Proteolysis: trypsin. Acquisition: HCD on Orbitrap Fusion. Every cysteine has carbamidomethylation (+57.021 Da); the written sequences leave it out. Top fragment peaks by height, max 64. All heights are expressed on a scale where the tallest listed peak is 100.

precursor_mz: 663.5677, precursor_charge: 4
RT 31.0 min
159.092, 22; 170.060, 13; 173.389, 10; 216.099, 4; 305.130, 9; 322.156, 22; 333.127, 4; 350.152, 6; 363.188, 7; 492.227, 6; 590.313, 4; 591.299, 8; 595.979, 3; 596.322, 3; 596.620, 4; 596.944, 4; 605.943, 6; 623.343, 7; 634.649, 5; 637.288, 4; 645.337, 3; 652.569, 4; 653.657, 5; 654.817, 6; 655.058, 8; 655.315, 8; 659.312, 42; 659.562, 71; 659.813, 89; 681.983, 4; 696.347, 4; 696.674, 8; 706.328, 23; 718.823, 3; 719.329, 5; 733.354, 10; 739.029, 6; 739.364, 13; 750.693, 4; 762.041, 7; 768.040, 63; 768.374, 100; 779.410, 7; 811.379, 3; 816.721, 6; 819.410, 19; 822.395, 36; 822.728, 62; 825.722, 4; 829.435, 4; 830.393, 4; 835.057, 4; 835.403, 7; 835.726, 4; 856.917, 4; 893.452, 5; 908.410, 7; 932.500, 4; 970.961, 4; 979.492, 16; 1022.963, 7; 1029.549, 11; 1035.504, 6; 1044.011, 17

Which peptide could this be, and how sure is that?
WYSQEGDEVKRDEPLLDVETDK 0.99

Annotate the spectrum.
768.374 = y(20) 3+ isotope | 659.813 = precursor-NH3 4+ 2nd isotope | 659.562 = precursor-NH3 4+ isotope | 768.040 = y(20) 3+ | 822.728 = y(21) 3+ isotope | 659.312 = precursor-NH3 4+ | 822.395 = y(21) 3+ | 706.328 = y(6) | 159.092 = imm(W) | 322.156 = a(2) | 819.410 = y(7) | 1044.011 = y(18) 2+ | 979.492 = y(17) 2+ | 739.364 = y(19) 3+ isotope | 1029.549 = y(9) | 591.299 = y(5) | 908.410 = b(15)-NH3 2+ | 779.410 = y(13) 2+ | 363.188 = y(3) | 1035.504 = y(18)-NH3 2+ | 739.029 = y(19) 3+ | 350.152 = b(2) | 492.227 = y(4) | 835.726 = b(21) 3+ | 696.347 = y(18) 3+ | 932.500 = y(8) | 595.979 = y(15) 3+